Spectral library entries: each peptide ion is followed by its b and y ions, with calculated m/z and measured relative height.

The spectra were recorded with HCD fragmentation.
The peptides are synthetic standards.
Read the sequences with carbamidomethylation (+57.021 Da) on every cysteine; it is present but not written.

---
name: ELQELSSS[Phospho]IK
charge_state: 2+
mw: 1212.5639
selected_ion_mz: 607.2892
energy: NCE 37
peak_list:
  - [147.113, 100, "y1+"]
  - [243.134, 32, "b2+"]
  - [260.197, 92, "y2+"]
  - [371.193, 40, "b3+"]
  - [422.197, 9, "y7++"]
  - [427.195, 20, "y3+"]
  - [500.235, 8, "b4+"]
  - [514.227, 14, "y4+"]
  - [601.259, 76, "y5+"]
  - [714.343, 49, "y6+"]
  - [843.386, 18, "y7+"]

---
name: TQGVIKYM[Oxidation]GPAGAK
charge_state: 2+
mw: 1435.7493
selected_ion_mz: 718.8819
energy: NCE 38
peak_list:
  - [147.113, 31, "y1+"]
  - [218.150, 12, "y2+"]
  - [230.114, 79, "b2+"]
  - [275.171, 24, "y3+"]
  - [287.135, 100, "b3+"]
  - [346.208, 3, "y4+"]
  - [386.203, 31, "b4+"]
  - [443.261, 22, "y5+"]
  - [469.742, 4, "y9++"]
  - [499.287, 3, "b5+"]
  - [500.283, 48, "y6+"]
  - [526.284, 3, "y10++"]
  - [647.318, 12, "y7+"]
  - [810.381, 26, "y8+"]
  - [938.476, 21, "y9+"]
  - [994.503, 3, "b9+"]
  - [1051.560, 16, "y10+"]
  - [1207.650, 10, "y12+"]

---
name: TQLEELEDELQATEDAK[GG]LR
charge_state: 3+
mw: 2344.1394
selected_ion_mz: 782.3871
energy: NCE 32
peak_list:
  - [175.119, 15, "y1+"]
  - [230.114, 84, "b2+"]
  - [288.203, 12, "y2+"]
  - [343.198, 17, "b3+"]
  - [472.240, 12, "b4+"]
  - [473.751, 2, "y7++"]
  - [509.270, 2, "y8++"]
  - [530.341, 12, "y3+"]
  - [573.299, 2, "y9++"]
  - [601.283, 9, "b5+"]
  - [601.378, 37, "y4+"]
  - [629.841, 2, "y10++"]
  - [694.362, 1, "y11++"]
  - [714.367, 9, "b6+"]
  - [716.405, 43, "y5+"]
  - [816.397, 2, "y13++"]
  - [843.409, 9, "b7+"]
  - [845.448, 41, "y6+"]
  - [946.495, 84, "y7+"]
  - [958.436, 13, "b8+"]
  - [1001.982, 2, "y16++"]
  - [1017.532, 100, "y8+"]
  - [1058.524, 2, "y17++"]
  - [1087.479, 16, "b9+"]
  - [1145.591, 48, "y9+"]
  - [1200.563, 3, "b10+"]
  - [1258.675, 18, "y10+"]
  - [1502.745, 8, "y12+"]
  - [1631.787, 4, "y13+"]

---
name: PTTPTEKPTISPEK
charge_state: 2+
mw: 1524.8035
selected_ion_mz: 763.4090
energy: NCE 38
peak_list:
  - [147.113, 23, "y1+"]
  - [199.108, 74, "b2+"]
  - [276.155, 16, "y2+"]
  - [300.155, 14, "b3+"]
  - [373.208, 73, "y3+"]
  - [450.263, 4, "y8++"]
  - [460.240, 47, "y4+"]
  - [565.309, 5, "y10++"]
  - [573.324, 8, "y5+"]
  - [613.835, 27, "y11++"]
  - [627.298, 5, "b6+"]
  - [664.359, 9, "y12++"]
  - [674.372, 7, "y6+"]
  - [755.393, 7, "b7+"]
  - [771.425, 100, "y7+"]
  - [899.520, 20, "y8+"]
  - [1028.562, 10, "y9+"]
  - [1129.610, 11, "y10+"]
  - [1153.610, 4, "b11+"]
  - [1226.663, 46, "y11+"]
  - [1327.710, 10, "y12+"]
  - [1428.758, 4, "y13+"]

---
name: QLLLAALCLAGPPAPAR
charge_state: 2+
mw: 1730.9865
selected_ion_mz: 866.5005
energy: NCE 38
peak_list:
  - [175.119, 33, "y1+"]
  - [242.150, 77, "b2+"]
  - [343.209, 32, "y3+"]
  - [355.234, 93, "b3+"]
  - [468.318, 5, "b4+"]
  - [511.299, 6, "y5+"]
  - [608.352, 73, "y6+"]
  - [610.392, 5, "b6+"]
  - [665.373, 85, "y7+"]
  - [736.410, 58, "y8+"]
  - [849.494, 42, "y9+"]
  - [1009.525, 94, "y10+"]
  - [1122.609, 68, "y11+"]
  - [1193.646, 94, "y12+"]
  - [1264.683, 100, "y13+"]
  - [1377.767, 52, "y14+"]
  - [1490.851, 24, "y15+"]